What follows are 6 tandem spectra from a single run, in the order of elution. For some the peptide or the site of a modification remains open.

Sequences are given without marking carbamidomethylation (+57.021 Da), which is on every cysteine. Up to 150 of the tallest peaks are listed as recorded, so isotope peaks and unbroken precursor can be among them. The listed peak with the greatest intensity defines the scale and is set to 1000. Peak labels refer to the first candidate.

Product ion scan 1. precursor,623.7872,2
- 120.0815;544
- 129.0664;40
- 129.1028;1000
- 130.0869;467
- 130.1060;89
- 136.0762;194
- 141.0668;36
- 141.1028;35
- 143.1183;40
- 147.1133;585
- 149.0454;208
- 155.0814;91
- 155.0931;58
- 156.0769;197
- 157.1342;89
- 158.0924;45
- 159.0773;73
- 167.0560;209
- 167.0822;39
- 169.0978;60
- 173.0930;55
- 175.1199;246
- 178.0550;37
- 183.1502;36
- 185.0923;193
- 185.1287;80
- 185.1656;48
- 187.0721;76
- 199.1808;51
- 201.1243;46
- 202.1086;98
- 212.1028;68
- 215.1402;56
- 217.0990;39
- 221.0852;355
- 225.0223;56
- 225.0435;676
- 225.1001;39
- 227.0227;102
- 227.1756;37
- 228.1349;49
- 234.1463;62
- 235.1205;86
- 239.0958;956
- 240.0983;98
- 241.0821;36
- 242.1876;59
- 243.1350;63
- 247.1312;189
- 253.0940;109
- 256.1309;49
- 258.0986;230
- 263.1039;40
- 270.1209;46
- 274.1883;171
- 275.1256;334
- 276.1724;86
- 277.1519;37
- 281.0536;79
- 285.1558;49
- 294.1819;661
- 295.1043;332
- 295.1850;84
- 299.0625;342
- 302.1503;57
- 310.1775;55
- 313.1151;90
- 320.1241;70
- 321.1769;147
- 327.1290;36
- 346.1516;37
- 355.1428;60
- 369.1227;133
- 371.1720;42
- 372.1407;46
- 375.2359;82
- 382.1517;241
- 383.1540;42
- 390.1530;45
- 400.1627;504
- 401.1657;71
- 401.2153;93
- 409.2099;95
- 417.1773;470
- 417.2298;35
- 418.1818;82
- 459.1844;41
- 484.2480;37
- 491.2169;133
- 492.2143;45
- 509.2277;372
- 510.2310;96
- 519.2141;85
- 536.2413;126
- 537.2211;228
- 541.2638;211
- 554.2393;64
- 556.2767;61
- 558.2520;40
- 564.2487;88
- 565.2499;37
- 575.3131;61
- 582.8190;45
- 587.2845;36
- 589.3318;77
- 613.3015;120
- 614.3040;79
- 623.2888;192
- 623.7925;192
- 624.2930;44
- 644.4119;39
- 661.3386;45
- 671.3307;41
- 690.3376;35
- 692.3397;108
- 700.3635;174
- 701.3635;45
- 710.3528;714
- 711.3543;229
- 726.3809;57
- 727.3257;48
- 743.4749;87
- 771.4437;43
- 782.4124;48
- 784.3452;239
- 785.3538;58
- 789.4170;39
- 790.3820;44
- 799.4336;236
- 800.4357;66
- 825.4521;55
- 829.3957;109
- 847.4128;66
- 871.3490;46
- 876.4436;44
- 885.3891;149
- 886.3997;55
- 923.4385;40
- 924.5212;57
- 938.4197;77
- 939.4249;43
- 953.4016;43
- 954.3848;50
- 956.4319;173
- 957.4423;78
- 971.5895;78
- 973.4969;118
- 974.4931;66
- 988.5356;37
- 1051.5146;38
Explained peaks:
| m/z | ion |
|---|---|
| 120.08 | imm(F) |
| 129.10 | y1-H2O |
| 130.09 | y1-NH3 |
| 130.11 | y1-H2O M+1 |
| 147.11 | y1 |
| 263.10 | b2 |
| 276.17 | y2-H2O |
| 277.15 | y2-NH3 |
| 294.18 | y2 |
| 295.19 | y2 M+1 |
| 302.15 | PGF internal |
| 320.12 | GFD internal |
| 346.15 | b6++ |
| 382.15 | b3-H2O |
| 383.15 | b3-H2O M+1 |
| 390.15 | DHH internal |
| 400.16 | b3 |
| 401.17 | b3 M+1 |
| 409.21 | y3 |
| 417.18 | PGFD internal |
| 418.18 | PGFD internal M+1 |
| 509.23 | a4 |
| 510.23 | a4 M+1 |
| 519.21 | b4-H2O |
| 537.22 | b4 |
| 556.28 | y4 |
| 564.25 | PGFDF internal |
| 565.25 | PGFDF internal M+1 |
| 613.30 | y5 |
| 614.30 | y5 M+1 |
| 692.34 | y6-H2O |
| 710.35 | y6 |
| 711.35 | y6 M+1 |
| 829.40 | y7-H2O |
| 847.41 | y7 |
| 953.40 | b8 |
ID: FDHHPGFDFK
Confidence: 99%
Runners-up: none

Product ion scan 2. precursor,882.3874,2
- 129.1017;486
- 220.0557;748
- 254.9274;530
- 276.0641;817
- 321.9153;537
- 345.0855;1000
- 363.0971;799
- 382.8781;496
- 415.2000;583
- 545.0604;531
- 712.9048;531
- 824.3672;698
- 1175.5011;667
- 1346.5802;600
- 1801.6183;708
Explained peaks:
| m/z | ion |
|---|---|
| 129.10 | y1-H2O |
| 276.06 | b2 |
| 345.09 | b3-H2O |
| 363.10 | b3 |
| 1175.50 | y12 |
ID: CDSIITLGGGSSHDCGK
Confidence: 40%
Runners-up: CDSLITLGGGSSHDCGK (prob. 20%)
I/L variants: identical fragment masses.

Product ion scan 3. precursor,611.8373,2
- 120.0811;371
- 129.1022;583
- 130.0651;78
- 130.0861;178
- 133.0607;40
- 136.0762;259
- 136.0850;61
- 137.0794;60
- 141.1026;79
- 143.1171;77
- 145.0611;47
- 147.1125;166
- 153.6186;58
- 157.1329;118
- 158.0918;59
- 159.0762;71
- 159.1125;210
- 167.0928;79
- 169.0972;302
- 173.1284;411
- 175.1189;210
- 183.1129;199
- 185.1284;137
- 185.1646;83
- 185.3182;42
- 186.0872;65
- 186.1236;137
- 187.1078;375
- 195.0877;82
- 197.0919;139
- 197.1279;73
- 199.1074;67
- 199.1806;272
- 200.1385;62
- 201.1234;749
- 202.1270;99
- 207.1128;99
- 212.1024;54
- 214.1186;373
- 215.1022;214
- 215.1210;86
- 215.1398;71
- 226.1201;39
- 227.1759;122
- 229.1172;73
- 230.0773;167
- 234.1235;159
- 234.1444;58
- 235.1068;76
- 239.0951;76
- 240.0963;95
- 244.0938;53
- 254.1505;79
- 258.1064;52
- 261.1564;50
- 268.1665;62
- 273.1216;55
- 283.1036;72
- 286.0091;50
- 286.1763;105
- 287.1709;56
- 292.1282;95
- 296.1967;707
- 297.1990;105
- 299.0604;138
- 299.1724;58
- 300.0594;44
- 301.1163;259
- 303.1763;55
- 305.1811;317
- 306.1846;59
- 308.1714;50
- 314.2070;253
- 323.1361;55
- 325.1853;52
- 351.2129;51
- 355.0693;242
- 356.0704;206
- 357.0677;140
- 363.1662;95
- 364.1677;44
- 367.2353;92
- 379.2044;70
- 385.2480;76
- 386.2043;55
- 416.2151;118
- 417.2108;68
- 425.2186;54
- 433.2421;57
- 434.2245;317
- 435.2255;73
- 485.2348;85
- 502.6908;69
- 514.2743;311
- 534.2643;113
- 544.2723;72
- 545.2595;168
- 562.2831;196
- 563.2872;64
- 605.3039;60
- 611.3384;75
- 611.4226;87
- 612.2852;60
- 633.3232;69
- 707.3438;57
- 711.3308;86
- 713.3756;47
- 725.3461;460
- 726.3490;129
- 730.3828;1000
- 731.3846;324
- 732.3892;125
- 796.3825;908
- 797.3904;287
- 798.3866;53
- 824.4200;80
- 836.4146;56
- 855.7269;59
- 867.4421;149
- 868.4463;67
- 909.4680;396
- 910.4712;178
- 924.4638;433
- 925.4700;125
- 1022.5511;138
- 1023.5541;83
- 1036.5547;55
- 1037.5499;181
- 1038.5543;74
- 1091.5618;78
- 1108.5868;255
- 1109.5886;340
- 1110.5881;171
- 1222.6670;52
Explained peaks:
| m/z | ion |
|---|---|
| 129.10 | y1-H2O |
| 130.09 | y1-NH3 |
| 136.08 | imm(Y) |
| 137.08 | imm(Y) M+1 |
| 147.11 | y1 |
| 173.13 | a2 |
| 183.11 | b2-H2O |
| 201.12 | b2 |
| 202.13 | b2 M+1 |
| 287.17 | y3-H2O |
| 296.20 | b3-H2O |
| 297.20 | b3-H2O M+1 |
| 305.18 | y3 |
| 306.18 | y3 M+1 |
| 314.21 | b3 |
| 363.17 | AYQ internal |
| 364.17 | AYQ internal M+1 |
| 416.22 | y4-H2O |
| 434.22 | y4 |
| 435.23 | y4 M+1 |
| 544.27 | y5-H2O |
| 545.26 | y5-NH3 |
| 562.28 | y5 |
| 563.29 | y5 M+1 |
| 725.35 | y6 |
| 726.35 | y6 M+1 |
| 796.38 | y7 |
| 797.39 | y7 M+1 |
| 798.39 | y7 M+2 |
| 909.47 | y8 |
| 910.47 | y8 M+1 |
| 1022.55 | y9 |
| 1023.55 | y9 M+1 |
| 1109.59 | y10 |
| 1110.59 | y10 M+1 |
| 1222.67 | precursor |
ID: ISLIAYQEGTK
Confidence: 99%
Runners-up: none

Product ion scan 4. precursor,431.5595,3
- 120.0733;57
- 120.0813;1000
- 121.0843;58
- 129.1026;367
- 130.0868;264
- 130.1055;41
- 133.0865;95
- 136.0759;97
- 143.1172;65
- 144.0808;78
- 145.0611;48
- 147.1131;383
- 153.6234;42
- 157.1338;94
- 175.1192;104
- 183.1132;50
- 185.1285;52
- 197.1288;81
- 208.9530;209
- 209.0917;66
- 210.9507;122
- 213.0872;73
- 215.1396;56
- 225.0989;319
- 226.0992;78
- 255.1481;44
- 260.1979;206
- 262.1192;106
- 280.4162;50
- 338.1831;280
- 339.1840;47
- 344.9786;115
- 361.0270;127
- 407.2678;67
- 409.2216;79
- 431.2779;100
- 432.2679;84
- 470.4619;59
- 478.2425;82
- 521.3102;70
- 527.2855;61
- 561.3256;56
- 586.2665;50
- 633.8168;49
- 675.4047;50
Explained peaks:
| m/z | ion |
|---|---|
| 120.08 | imm(F) |
| 121.08 | imm(F) M+1 |
| 129.10 | y1-H2O |
| 130.09 | y1-NH3 |
| 130.11 | y1-H2O M+1 |
| 147.11 | y1 |
| 157.13 | LA-CO internal |
| 185.13 | LA internal |
| 225.10 | b2 |
| 260.20 | y2 |
| 262.12 | FN internal |
| 338.18 | b3 |
| 339.18 | b3 M+1 |
| 407.27 | y3 |
| 409.22 | b4 |
| 521.31 | y4 |
ID: SHLASEFNFIK
Confidence: 99%
Runners-up: none

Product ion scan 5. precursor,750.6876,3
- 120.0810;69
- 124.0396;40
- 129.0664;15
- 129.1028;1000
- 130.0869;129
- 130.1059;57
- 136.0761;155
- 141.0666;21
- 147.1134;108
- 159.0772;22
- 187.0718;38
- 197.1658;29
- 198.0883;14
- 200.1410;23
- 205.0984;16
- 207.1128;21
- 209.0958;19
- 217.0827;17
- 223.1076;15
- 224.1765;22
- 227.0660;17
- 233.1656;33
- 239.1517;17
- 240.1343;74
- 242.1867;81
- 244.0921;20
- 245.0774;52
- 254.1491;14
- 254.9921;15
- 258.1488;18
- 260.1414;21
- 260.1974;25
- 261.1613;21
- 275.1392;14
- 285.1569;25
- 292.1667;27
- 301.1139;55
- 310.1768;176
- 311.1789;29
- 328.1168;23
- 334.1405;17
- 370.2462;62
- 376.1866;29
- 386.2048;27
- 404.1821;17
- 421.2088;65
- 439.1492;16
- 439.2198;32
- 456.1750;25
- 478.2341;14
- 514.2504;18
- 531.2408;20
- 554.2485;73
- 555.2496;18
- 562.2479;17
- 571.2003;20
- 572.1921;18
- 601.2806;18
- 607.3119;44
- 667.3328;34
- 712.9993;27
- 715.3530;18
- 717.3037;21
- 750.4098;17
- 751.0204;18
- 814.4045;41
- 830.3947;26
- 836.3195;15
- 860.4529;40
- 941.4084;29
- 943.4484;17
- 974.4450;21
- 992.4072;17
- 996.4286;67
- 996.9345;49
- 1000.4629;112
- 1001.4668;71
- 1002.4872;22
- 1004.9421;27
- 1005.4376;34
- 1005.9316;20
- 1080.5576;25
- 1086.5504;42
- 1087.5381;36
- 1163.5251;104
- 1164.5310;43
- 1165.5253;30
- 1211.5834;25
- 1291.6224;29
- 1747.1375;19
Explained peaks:
| m/z | ion |
|---|---|
| 120.08 | imm(F) |
| 129.10 | y1-H2O |
| 130.09 | y1-NH3 |
| 130.11 | y1-H2O M+1 |
| 136.08 | imm(Y) |
| 147.11 | y1 |
| 224.18 | b2-H2O |
| 242.19 | b2 |
| 285.16 | b5-NH3++ |
| 292.17 | y2-H2O |
| 310.18 | y2 |
| 311.18 | y2 M+1 |
| 334.14 | GEF internal |
| 370.25 | b3 |
| 376.19 | FLD internal |
| 421.21 | y3-H2O |
| 439.22 | y3 |
| 478.23 | EKYG internal |
| 554.25 | y4 |
| 555.25 | y4 M+1 |
| 667.33 | y5 |
| 713.00 | y17+++ |
| 814.40 | y6 |
| 830.39 | b7 |
| 943.45 | y7 |
| 996.43 | y16-NH3++ |
| 996.93 | y16-NH3++ M+1 |
| 1000.46 | y8 |
| 1001.47 | y8 M+1 |
| 1004.94 | y16++ |
| 1005.44 | y16++ M+1 |
| 1005.93 | y16++ M+2 |
| 1087.54 | b9 |
| 1163.53 | y9 |
| 1164.53 | y9 M+1 |
| 1165.53 | y9 M+2 |
| 1291.62 | y10 |
ID: IKQDTEDEKYGEFLDEYK
Confidence: 99%
Runners-up: none

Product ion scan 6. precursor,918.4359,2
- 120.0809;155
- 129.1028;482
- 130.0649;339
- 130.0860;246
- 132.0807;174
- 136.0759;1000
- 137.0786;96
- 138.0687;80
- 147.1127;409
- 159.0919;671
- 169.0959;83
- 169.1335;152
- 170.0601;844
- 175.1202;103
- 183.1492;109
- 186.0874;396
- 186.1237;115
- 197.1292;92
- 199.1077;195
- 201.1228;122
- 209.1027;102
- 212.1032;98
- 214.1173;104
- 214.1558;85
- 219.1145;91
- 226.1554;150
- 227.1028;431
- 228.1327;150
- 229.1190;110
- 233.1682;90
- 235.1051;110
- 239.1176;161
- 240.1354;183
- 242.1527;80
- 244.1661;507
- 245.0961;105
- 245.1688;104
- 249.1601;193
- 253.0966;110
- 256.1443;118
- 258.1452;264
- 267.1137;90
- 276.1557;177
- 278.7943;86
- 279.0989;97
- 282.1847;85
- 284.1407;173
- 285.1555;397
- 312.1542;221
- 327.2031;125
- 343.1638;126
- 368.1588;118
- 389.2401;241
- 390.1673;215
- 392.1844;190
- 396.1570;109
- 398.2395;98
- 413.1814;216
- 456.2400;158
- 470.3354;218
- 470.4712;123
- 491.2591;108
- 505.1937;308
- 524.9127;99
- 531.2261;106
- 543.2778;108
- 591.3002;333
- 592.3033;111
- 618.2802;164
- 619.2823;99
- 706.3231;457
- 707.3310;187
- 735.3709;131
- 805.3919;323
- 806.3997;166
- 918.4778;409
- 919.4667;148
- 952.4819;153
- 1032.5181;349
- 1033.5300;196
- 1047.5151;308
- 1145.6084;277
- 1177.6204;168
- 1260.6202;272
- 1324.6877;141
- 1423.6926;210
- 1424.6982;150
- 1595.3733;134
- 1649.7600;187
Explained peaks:
| m/z | ion |
|---|---|
| 129.10 | y1-H2O |
| 130.09 | y1-NH3 |
| 136.08 | imm(Y) |
| 137.08 | imm(Y) M+1 |
| 147.11 | y1 |
| 159.09 | imm(W) |
| 256.14 | a2 |
| 258.15 | y2-H2O |
| 276.16 | y2 |
| 284.14 | b2 |
| 327.20 | NLV internal |
| 389.24 | y3 |
| 390.17 | PEY internal |
| 392.18 | YDL internal |
| 413.18 | b3 |
| 505.19 | PEYD internal |
| 591.30 | y5 |
| 592.30 | y5 M+1 |
| 618.28 | PEYDL internal |
| 619.28 | PEYDL internal M+1 |
| 706.32 | y6 |
| 707.33 | y6 M+1 |
| 805.39 | y7 |
| 806.40 | y7 M+1 |
| 1032.52 | y9 |
| 1033.53 | y9 M+1 |
| 1145.61 | y10 |
| 1260.62 | y11 |
| 1423.69 | y12 |
| 1424.70 | y12 M+1 |
ID: WPEYDLNLVDSDLEK
Confidence: 99%
Runners-up: none

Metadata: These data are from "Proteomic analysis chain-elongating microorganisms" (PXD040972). Protein cleavage by trypsin. Which instrument and fragmentation? Q Exactive and HCD.